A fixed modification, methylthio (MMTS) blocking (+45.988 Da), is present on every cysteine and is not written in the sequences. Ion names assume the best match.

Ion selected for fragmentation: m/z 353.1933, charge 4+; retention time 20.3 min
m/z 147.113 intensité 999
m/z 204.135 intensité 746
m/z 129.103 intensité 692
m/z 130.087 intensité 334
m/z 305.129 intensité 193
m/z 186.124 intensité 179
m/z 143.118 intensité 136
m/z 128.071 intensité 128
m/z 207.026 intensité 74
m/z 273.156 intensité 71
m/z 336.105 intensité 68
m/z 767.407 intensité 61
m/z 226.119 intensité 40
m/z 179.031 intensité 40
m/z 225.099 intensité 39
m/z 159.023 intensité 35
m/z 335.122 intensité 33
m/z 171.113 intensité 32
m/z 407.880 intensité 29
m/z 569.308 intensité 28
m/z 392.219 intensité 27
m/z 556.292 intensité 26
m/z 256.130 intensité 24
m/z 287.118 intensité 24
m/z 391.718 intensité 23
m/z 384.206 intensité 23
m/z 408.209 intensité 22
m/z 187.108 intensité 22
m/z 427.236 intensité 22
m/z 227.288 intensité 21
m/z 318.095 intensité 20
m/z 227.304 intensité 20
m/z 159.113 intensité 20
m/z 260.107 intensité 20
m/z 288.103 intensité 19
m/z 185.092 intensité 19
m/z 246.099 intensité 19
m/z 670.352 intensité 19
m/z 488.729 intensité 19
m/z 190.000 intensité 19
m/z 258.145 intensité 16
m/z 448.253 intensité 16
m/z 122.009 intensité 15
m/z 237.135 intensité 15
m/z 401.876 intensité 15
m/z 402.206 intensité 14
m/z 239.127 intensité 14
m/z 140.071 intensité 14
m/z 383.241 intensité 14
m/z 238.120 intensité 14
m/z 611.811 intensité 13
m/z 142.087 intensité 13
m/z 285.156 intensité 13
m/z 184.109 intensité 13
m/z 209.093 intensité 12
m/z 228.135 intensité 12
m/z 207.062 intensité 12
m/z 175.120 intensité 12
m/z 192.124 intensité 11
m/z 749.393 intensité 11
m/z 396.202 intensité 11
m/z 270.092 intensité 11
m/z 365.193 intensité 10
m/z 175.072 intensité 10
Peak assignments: 147.11 y1+ +K, 383.24 y3+ +HV, 192.12 y3++, 569.31 y5+ +GE, 285.16 y5++, 670.35 y6+ +T, 767.41 y7+ +P, 384.21 y7++, 448.25 y8++ +K, 556.29 y10++ +TD, 171.11 b2+ +AV, 129.10 y1-H2O+, 130.09 y1-NH3+, 749.39 y7-H2O+, 611.81 y11-NH3++, 143.12 a2+, 238.12 int PTG-H2O, 256.13 int PTG
Rank 1: AVQTDKPTGEHVK (prob. 90%)
Mods: none
Elemental formula: C60H100N18O21
Theoretical neutral mass: 1408.7310 Da
Mass error: +9.2 ppm
Intensity explained: 52%
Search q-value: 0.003
Observed mass: 1408.744 Da
Order not fixed by the main ion series: A1-V2, T4-D5, G9-E10, H11-V12

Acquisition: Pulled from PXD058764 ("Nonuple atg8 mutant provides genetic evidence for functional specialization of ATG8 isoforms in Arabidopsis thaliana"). The sample under study is from Arabidopsis thaliana. Sample details: strain: Col-0; material: seedlings, 7-day-old; extract: streptavidin pull-down of biotinylated proteins, on-bead trypsin digest. The proteins underwent trypsin digestion. How were the spectra acquired? On Orbitrap Exploris 480, using HCD.